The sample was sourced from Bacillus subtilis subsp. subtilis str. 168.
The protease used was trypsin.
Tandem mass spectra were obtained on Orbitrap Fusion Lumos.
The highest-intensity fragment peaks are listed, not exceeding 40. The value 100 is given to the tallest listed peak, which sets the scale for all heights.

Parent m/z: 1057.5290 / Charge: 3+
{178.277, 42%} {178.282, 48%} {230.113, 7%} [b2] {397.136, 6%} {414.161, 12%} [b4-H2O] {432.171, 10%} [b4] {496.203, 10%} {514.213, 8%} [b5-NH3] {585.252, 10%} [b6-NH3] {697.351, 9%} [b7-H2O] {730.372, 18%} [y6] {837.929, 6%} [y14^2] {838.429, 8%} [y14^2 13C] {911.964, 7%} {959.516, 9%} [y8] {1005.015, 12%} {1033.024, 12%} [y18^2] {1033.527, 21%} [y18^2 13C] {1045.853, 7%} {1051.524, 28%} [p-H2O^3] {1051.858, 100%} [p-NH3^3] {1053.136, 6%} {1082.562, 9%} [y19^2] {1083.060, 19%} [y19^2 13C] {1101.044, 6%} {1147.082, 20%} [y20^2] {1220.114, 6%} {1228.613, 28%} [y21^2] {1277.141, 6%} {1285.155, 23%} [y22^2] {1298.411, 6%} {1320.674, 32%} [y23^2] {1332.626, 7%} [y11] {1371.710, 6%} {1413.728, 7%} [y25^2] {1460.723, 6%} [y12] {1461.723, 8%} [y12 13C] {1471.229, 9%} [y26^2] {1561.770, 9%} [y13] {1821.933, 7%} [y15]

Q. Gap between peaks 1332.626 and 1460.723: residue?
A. A residue mass of 128.095, that of lysine (K), matches the observed gap of 128.097.

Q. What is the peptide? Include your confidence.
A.
  QTDSVALYEVGSVFLTKEEDTKPVETER, probability 99%

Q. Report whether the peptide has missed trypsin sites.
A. After K17; 1 in total.

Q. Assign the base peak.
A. The peak at m/z 1051.858 belongs to p-NH3^3, i.e. the whole peptide after loss of ammonia.